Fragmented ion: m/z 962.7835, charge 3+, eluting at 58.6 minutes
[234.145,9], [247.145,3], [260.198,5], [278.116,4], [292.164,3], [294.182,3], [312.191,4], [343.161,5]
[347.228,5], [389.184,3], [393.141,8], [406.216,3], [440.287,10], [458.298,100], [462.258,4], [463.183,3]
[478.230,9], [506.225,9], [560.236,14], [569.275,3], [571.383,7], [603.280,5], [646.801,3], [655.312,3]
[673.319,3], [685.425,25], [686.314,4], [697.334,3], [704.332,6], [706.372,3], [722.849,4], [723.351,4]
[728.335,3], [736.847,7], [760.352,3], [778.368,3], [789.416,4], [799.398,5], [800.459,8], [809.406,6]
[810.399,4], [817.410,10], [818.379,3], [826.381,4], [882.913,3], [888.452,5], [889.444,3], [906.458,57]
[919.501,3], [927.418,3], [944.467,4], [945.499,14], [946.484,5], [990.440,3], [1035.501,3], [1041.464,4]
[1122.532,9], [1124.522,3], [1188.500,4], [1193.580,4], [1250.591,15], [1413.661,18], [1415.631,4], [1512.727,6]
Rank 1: KYNYGAETNM(+15.99)K(+58.01)VYGASEPPSYDLSK
Reliability: 75%
Precursor neutral mass: 2885.329 Da
Marked peaks: y2 at 234.145, y3 at 347.228, y4 at 462.258, y7 at 809.406, y8 at 906.458, y9 at 1035.501, y10 at 1122.532, y11 at 1193.580, y12 at 1250.591, y13 at 1413.661, y14 at 1512.727, b2 at 292.164, b3 at 406.216, b4 at 569.275, b6 at 697.334, b7 at 826.381, b8 at 927.418, b9 at 1041.464, b10 at 1188.500, b15 2+ at 882.913, y8-H2O at 888.452, y8-NH3 at 889.444, b3-NH3 at 389.184, b12-H2O 2+ at 728.335, int(PSYD) at 463.183, int(PPSYD) at 560.236, int(PPSYDL) at 673.319

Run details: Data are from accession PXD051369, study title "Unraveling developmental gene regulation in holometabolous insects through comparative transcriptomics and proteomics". organism=Bombyx mori. Experimental condition: material: whole animal; time: egg, freshly laid (white); stage: egg. The digesting enzyme was trypsin. Note that the data were acquired on Orbitrap Exploris 480 with HCD fragmentation.